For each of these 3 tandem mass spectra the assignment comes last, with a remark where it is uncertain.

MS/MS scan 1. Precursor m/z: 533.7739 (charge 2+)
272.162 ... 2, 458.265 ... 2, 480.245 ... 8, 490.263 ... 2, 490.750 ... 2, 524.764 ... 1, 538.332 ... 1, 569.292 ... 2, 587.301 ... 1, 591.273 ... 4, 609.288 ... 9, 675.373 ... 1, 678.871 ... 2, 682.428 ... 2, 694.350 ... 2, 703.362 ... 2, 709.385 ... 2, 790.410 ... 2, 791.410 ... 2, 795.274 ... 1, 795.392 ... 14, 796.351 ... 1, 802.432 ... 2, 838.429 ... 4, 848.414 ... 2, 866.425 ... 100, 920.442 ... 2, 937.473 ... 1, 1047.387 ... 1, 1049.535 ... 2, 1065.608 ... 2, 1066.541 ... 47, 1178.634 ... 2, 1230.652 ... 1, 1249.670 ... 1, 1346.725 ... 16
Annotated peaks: 480.245 = y4, 609.288 = y5 +E, 795.392 = y6 +K(cm), 866.425 = y7 +A, 490.263 = y8++ +I, 272.162 = b3 +SIA, 458.265 = b4 +K(cm), 587.301 = b5 +E, 920.442 = b8 +GFE, 591.273 = y5-H2O, 848.414 = y7-H2O, 569.292 = b5-H2O, 524.764 = p-H2O++, 1066.541 = p
Possible peptides:
  SIAK(cm)EGFEK [fair]
Observed mass: 1065.533 Da

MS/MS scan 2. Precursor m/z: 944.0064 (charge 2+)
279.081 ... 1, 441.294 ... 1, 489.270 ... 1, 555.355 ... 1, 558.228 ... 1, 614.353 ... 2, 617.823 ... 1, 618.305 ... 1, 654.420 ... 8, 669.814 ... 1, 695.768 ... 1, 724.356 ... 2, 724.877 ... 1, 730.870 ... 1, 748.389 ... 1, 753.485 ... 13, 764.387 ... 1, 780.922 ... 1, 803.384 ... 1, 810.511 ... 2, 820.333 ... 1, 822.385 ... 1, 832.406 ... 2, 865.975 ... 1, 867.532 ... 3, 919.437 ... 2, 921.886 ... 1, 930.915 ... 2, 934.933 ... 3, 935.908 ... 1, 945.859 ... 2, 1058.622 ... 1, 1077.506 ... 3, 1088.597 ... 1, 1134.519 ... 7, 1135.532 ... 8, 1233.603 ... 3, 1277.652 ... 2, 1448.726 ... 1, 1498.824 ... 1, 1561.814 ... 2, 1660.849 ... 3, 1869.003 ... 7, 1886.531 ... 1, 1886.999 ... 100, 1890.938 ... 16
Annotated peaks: 489.270 = y4, 618.305 = y5 +E, 832.406 = y7 +DV, 919.437 = y8 +S, 1077.506 = y10 +GT, 1134.519 = y11 +G, 1233.603 = y12 +V, 724.356 = y13++ +K(hib), 780.922 = y14++ +L, 865.975 = y16++ +AV, 654.420 = b6, 753.485 = b7 +V, 810.511 = b8 +G, 867.532 = b9 +G, 1886.999 = p, 1135.532 = y11 iso1
Possible peptides:
  GVAVLK(hib)VGGTSDVEVNEK [good]
Intensity explained: 72% | Source protein: 60 kDa heat shock protein, mitochondrial (Hspd1, P63038) | Observed mass: 1885.998 Da

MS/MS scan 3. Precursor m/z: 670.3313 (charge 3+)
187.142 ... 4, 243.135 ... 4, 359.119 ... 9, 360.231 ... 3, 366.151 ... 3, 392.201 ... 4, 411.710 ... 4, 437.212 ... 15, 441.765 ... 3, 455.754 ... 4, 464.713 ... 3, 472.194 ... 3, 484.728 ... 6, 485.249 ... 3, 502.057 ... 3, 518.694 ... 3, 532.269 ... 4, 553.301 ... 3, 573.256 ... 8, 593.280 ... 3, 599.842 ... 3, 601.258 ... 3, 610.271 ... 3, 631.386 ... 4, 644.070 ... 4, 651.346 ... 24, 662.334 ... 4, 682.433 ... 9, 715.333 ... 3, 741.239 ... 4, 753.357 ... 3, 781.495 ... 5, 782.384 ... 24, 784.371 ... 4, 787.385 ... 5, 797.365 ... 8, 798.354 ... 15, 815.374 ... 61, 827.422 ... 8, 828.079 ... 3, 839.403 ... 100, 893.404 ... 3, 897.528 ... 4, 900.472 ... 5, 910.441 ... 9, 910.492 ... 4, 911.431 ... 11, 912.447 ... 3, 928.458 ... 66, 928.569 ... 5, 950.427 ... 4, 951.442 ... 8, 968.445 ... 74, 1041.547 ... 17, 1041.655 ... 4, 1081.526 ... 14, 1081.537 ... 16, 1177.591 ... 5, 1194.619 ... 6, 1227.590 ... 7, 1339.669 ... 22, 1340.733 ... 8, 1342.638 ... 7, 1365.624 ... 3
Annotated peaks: 437.212 = y3 +FDR, 651.346 = y4 +K(hib), 782.384 = y5 +M, 839.403 = y6 +G, 968.445 = y7 +E, 484.728 = y7++, 1081.537 = y8 +I, 1194.619 = y9 +I, 662.334 = y10++ +E, 573.256 = b5, 815.374 = b7 +LE, 928.458 = b8 +I, 1041.547 = b9 +I, 1227.590 = b11 +EG, 950.427 = y7-H2O, 532.269 = y8-H2O++, 1177.591 = y9-NH3, 797.365 = b7-H2O, 798.354 = b7-NH3, 910.441 = b8-H2O, 911.431 = b8-NH3, 187.142 = a2, 787.385 = a7, 243.135 = int(EL), 359.119 = int(NDE)
Possible peptides:
  TLNDELEIIEGMK(hib)FDR [good]
Intensity explained: 73% | Source protein: 60 kDa heat shock protein, mitochondrial (Hspd1, P63038) | Observed mass: 2007.972 Da

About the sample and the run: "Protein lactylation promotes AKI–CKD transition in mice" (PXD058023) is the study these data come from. The sample was taken from Mus musculus. Digestion protease: trypsin. Instrument of acquisition: timsTOF Pro. The software merged each recognised isotope cluster into one peak at charge 1.